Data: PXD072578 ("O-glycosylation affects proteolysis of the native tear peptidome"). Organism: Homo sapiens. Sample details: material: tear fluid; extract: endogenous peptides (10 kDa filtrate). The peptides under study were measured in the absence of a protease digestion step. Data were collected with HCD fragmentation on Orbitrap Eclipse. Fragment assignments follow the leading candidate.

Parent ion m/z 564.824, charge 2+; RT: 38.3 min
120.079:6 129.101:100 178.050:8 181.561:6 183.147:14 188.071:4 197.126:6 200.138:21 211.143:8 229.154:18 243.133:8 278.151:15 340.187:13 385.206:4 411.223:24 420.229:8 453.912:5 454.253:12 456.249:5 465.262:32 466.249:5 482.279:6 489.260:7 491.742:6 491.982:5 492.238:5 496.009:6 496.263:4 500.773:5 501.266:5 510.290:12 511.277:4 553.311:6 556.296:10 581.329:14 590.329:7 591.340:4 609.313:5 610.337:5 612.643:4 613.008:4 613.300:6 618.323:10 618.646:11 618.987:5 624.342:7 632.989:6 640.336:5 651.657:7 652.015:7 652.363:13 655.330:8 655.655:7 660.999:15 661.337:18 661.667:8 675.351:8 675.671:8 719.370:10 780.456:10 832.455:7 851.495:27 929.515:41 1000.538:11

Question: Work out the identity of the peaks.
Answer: 278.151 is y2 +KM, 420.229 is y4 +AA, 590.329 is y6 +AV, 719.370 is y7 +E, 832.455 is y8 +L, 929.515 is y9 +P, 465.262 is y9++, 1000.538 is y10 +A, 500.773 is y10++, 200.138 is b2 +KA, 780.456 is b8, 851.495 is b9 +A, 456.249 is y9-H2O++, 340.187 is internal PLE, 411.223 is internal APLE, 510.290 is internal PLEAV, 581.329 is internal PLEAVA

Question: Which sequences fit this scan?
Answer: KAPLEAVAAKM
Posterior probability: 0.99

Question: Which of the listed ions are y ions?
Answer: y2, y4, y6, y7, y8, y9 and y10.

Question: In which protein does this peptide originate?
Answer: Secretoglobin family 1D member 1 (SCGB1D1, O95968), residues 50 to 60.

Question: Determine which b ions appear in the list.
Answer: b2, b8 and b9.